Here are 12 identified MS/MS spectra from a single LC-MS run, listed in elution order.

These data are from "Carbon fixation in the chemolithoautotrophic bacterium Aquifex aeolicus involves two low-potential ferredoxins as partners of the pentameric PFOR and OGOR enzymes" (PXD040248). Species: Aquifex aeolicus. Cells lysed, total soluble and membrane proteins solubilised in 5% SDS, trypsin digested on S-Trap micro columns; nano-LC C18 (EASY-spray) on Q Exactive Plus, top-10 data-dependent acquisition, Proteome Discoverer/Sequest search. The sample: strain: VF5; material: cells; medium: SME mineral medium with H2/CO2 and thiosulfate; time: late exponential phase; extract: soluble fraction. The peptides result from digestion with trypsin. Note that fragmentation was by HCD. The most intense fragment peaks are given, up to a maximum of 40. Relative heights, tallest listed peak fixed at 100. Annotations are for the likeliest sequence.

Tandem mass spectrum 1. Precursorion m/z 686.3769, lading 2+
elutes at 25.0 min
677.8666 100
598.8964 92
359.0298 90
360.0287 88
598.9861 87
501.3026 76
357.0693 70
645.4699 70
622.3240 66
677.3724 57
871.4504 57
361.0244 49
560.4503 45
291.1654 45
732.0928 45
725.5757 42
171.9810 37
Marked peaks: {"291.1654": "y3 +SGK", "501.3026": "y5 +PL", "622.3240": "y12++", "871.4504": "b8", "677.3724": "p-H2O++", "677.8666": "p-NH3++"}
Call: KGEEELGKPLSGK
Assignment confidence: probable, 90%
Alternative assignments: none found
Bond coverage: 3 of 12
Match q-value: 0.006

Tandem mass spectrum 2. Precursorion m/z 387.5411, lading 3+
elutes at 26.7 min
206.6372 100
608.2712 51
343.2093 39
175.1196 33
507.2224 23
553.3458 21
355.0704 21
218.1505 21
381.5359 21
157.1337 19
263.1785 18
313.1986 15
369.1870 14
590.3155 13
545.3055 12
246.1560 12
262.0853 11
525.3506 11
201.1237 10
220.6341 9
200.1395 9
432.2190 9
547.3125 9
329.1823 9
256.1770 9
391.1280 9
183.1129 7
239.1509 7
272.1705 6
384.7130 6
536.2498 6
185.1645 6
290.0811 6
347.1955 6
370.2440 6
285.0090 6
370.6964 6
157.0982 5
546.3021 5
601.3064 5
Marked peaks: {"218.1505": "y2 +AK", "347.1955": "y3 +E", "507.2224": "y4 +C(+57.02)", "608.2712": "y5 +T", "256.1770": "b2 +VR", "343.2093": "b3 +S", "220.6341": "b4++ +P", "553.3458": "b5 +L", "200.1395": "y2-H2O", "201.1237": "y2-NH3", "329.1823": "y3-H2O", "239.1509": "b2-NH3", "525.3506": "a5", "381.5359": "p-H2O+++", "391.1280": "internal-TC(+57.02)E"}
Call: VRSPLTC(+57.02)EAK
Assignment confidence: secure, 99%
Alternative assignments: none found
Bond coverage: 7 of 9
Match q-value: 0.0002

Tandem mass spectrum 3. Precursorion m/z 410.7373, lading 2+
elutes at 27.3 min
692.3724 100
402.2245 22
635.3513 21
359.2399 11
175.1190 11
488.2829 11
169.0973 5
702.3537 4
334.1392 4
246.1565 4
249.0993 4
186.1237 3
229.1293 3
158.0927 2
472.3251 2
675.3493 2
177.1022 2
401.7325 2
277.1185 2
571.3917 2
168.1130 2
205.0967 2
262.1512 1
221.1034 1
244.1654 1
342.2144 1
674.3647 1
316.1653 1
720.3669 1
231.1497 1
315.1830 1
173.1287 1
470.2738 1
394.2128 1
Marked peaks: {"175.1190": "y1 +R", "246.1565": "y2 +A", "359.2399": "y3 +I", "488.2829": "y4 +E", "635.3513": "y5 +F", "692.3724": "y6 +G", "186.1237": "b2 +KG", "158.0927": "y1-NH3", "229.1293": "y2-NH3", "342.2144": "y3-NH3", "470.2738": "y4-H2O", "674.3647": "y6-H2O", "675.3493": "y6-NH3", "168.1130": "b2-H2O", "169.0973": "b2-NH3", "315.1830": "b3-H2O", "316.1653": "b3-NH3", "401.7325": "p-H2O++", "402.2245": "p-NH3++", "177.1022": "internal-GF-CO", "205.0967": "internal-GF", "277.1185": "internal-FE", "334.1392": "internal-GFE"}
Call: KGFEIAR
Assignment confidence: secure, 99%
Alternative assignments: none found
Bond coverage: 6 of 6
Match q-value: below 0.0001

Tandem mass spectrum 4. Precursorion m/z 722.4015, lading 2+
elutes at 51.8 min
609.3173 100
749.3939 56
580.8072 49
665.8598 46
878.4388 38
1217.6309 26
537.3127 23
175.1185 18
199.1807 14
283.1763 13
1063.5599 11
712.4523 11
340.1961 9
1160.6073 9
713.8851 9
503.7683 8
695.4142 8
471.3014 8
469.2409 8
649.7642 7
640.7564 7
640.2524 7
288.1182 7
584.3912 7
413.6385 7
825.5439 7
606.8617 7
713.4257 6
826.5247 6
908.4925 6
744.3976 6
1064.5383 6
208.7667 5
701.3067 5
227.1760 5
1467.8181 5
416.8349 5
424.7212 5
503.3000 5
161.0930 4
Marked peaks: {"175.1185": "y1 +R", "537.3127": "y4 +FSK", "749.3939": "y6 +PD", "878.4388": "y7 +E", "503.7683": "y8++ +K", "1063.5599": "y9 +G", "1160.6073": "y10 +P", "580.8072": "y10++", "1217.6309": "y11 +G", "609.3173": "y11++", "665.8598": "y12++ +L", "227.1760": "b2 +IL", "695.4142": "b7", "199.1807": "a2", "713.8851": "p-NH3++", "283.1763": "internal-PGK", "340.1961": "internal-GPGK"}
Call: ILGPGKEPDFSKR
Assignment confidence: secure, 99%
Alternative assignments: none found
Bond coverage: 9 of 12
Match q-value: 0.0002

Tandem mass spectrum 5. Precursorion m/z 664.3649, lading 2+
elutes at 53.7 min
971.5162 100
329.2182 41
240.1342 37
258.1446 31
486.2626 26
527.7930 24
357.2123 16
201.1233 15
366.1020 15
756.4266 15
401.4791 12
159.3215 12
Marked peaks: {"971.5162": "y8", "486.2626": "y8++", "201.1233": "b2 +IS", "258.1446": "b3 +G", "357.2123": "b4 +V", "240.1342": "b3-H2O", "329.2182": "a4"}
Call: ISGVPVVDEERK
Assignment confidence: probable, 90%
Alternative assignments: none found
Bond coverage: 3 of 11
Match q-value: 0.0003

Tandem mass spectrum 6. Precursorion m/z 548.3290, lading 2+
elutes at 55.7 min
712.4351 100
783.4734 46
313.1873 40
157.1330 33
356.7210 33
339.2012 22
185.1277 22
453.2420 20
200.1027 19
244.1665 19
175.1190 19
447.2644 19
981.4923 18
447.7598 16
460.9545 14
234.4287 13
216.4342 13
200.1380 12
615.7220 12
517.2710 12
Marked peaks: {"712.4351": "y6", "356.7210": "y6++", "783.4734": "y7 +A", "185.1277": "b2 +LA", "313.1873": "b3 +Q", "447.7598": "y8-NH3++", "157.1330": "a2", "200.1027": "internal-AQ", "339.2012": "internal-PIQ", "453.2420": "internal-PIQN"}
Call: LAQAPIQNIK
Assignment confidence: probable, 90%
Alternative assignments: none found
Bond coverage: 3 of 9
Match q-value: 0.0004

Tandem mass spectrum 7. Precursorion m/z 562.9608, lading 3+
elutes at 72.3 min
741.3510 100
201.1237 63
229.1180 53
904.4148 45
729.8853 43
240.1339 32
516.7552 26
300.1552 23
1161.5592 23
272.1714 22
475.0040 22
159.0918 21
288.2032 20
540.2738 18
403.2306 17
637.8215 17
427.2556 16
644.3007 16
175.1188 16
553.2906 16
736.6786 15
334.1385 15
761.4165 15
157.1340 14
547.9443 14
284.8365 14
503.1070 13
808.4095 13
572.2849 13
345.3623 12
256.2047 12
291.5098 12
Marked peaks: {"175.1188": "y1 +R", "272.1714": "y2 +P", "644.3007": "y5 +ENE", "741.3510": "y6 +P", "904.4148": "y7 +Y", "516.7552": "y8++ +K", "1161.5592": "y9 +E", "637.8215": "y10++ +L", "729.8853": "y12++ +AL", "229.1180": "b2 +VE", "300.1552": "b3 +A", "201.1237": "a2", "427.2556": "internal-EALL"}
Call: VEALLEKYPENEPR
Assignment confidence: secure, 99%
Alternative assignments: none found
Bond coverage: 10 of 13
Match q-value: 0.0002

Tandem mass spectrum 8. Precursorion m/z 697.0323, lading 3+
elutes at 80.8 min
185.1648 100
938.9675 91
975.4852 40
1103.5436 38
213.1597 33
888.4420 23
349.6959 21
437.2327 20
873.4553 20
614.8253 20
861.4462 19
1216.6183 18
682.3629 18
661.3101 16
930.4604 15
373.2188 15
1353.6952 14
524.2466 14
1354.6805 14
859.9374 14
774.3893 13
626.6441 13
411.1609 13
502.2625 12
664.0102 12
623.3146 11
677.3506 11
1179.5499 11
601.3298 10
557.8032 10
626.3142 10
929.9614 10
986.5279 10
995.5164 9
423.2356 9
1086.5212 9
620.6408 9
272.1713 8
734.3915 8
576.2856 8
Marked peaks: {"272.1713": "y2 +PR", "373.2188": "y3 +T", "502.2625": "y4 +E", "601.3298": "y5 +V", "349.6959": "y6++ +P", "861.4462": "y7 +Y", "975.4852": "y8 +N", "1103.5436": "y9 +Q", "1216.6183": "y10 +I", "1353.6952": "y11 +H", "677.3506": "y11++", "859.9374": "y14++ +HDI", "888.4420": "y15++ +G", "938.9675": "y16++ +T", "626.3142": "y16+++", "995.5164": "y17++ +I", "664.0102": "y17+++", "213.1597": "b2 +VI", "623.3146": "b6", "873.4553": "b8 +IH", "437.2327": "b8++", "557.8032": "b10++ +IQ", "614.8253": "b11++ +N", "1086.5212": "y9-NH3", "929.9614": "y16-H2O++", "930.4604": "y16-NH3++", "185.1648": "a2", "411.1609": "internal-TGHD", "626.6441": "y16+++ iso1"}
Call: VITGHDIHIQNYPVETPR
Assignment confidence: secure, 99%
Alternative assignments: none found
Bond coverage: 15 of 17
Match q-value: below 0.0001

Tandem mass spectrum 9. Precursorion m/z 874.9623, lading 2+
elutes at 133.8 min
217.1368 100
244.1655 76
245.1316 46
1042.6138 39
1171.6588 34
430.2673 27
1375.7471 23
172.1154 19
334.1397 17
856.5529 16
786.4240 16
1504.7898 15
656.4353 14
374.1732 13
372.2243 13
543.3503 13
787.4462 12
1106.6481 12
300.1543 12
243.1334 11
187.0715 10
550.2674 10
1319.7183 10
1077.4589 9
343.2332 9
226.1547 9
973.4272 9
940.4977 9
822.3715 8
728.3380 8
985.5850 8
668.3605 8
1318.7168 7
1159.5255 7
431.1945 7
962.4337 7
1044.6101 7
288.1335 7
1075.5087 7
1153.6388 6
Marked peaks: {"244.1655": "y2 +PK", "343.2332": "y3 +V", "430.2673": "y4 +S", "543.3503": "y5 +I", "656.4353": "y6 +L", "856.5529": "y8 +SI", "985.5850": "y9 +E", "1042.6138": "y10 +G", "1171.6588": "y11 +E", "1318.7168": "y12 +F", "1375.7471": "y13 +G", "1504.7898": "y14 +E", "245.1316": "b2 +ML", "374.1732": "b3 +E", "431.1945": "b4 +G", "226.1547": "y2-H2O", "1153.6388": "y11-H2O", "217.1368": "a2", "187.0715": "internal-EG", "243.1334": "internal-LE", "300.1543": "internal-LEG", "334.1397": "internal-EGF", "1319.7183": "y12 iso1"}
Call: MLEGFEGESILISVPK
Assignment confidence: secure, 99%
Alternative assignments: none found
Bond coverage: 12 of 15
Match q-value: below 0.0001

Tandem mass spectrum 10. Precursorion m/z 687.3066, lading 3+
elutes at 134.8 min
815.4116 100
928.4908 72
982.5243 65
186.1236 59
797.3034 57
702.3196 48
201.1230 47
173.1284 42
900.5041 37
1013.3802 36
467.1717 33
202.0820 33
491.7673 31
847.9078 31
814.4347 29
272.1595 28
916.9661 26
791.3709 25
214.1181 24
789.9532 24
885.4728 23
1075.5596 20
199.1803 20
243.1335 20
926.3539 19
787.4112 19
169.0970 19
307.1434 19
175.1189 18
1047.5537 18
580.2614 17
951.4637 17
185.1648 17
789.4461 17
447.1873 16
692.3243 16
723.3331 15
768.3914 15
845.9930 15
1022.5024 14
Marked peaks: {"307.1434": "y2 +C(+57.02)K", "467.1717": "y3 +C(+57.02)", "580.2614": "y4 +I", "797.3034": "y6 +GC(+57.02)", "926.3539": "y7 +E", "1013.3802": "y8 +S", "214.1181": "b2 +NV", "692.3243": "b6", "1047.5537": "b9 +LEL", "447.1873": "b4-NH3", "787.4112": "b7-H2O", "186.1236": "a2"}
Call: NVYSEVLELSEGC(+57.02)IC(+57.02)C(+57.02)K
Assignment confidence: secure, 99%
Alternative assignments: none found
Bond coverage: 8 of 16
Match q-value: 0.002
Probable second peptide in the scan: RMVEEGLIFPAYDYLLK, 3+, precursor 686.36. Ions: b6 702.3196, y6 814.4347, b7 815.4116, y7 885.4728, b8 928.4908, y8 982.5243, b9 1075.5596

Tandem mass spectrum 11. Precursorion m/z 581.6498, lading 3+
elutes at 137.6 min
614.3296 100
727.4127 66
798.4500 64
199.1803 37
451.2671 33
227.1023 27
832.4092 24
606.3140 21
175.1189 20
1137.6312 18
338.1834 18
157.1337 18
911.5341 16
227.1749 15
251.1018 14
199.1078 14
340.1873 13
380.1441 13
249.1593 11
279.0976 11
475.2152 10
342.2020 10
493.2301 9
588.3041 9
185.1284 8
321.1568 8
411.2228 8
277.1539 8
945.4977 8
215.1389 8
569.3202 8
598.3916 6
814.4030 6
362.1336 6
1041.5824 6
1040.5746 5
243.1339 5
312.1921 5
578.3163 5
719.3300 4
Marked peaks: {"175.1189": "y1 +R", "338.1834": "y2 +Y", "451.2671": "y3 +L", "614.3296": "y4 +Y", "727.4127": "y5 +I", "798.4500": "y6 +A", "911.5341": "y7 +I", "1040.5746": "y8 +E", "1137.6312": "y9 +P", "569.3202": "y9++", "227.1749": "b2 +LI", "342.2020": "b3 +D", "606.3140": "b5 +YT", "832.4092": "b7 +PE", "945.4977": "b8 +I", "321.1568": "y2-NH3", "588.3041": "b5-H2O", "814.4030": "b7-H2O", "199.1803": "a2", "578.3163": "a5", "157.1337": "internal-IA-CO", "185.1284": "internal-IA", "199.1078": "internal-TP", "215.1389": "internal-EI-CO", "227.1023": "internal-PE", "243.1339": "internal-EI", "249.1593": "internal-IY-CO", "251.1018": "internal-DY-CO", "277.1539": "internal-IY", "279.0976": "internal-DY", "340.1873": "internal-PEI", "362.1336": "internal-DYT-H2O", "380.1441": "internal-DYT", "411.2228": "internal-PEIA", "493.2301": "internal-IDYT", "1041.5824": "y8 iso1"}
Call: LIDYTPEIAIYLYR
Assignment confidence: secure, 99%
Alternative assignments: none found
Bond coverage: 11 of 13
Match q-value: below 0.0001

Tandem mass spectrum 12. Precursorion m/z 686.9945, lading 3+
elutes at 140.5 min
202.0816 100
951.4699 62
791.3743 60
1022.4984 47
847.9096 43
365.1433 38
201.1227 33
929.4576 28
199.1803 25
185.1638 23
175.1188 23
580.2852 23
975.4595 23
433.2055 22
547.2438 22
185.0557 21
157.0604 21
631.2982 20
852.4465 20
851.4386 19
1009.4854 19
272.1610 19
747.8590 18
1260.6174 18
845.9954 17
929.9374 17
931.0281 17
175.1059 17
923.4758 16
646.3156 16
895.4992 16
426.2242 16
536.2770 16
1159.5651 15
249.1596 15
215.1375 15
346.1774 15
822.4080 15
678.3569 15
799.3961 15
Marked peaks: {"175.1188": "y1 +R", "678.3569": "y5", "951.4699": "y7 +SW", "1022.4984": "y8 +A", "1159.5651": "y9 +H", "580.2852": "y9++", "1260.6174": "y10 +T", "747.8590": "y12++ +YA", "791.3743": "y13++ +S", "847.9096": "y14++ +I", "929.4576": "y15++ +Y", "202.0816": "b2 +SN", "365.1433": "b3 +Y", "185.0557": "b2-NH3", "547.2438": "b5-H2O", "201.1227": "internal-IS"}
Call: SNYISYATHASWQFEVR
Assignment confidence: secure, 99%
Alternative assignments: none found
Bond coverage: 10 of 16
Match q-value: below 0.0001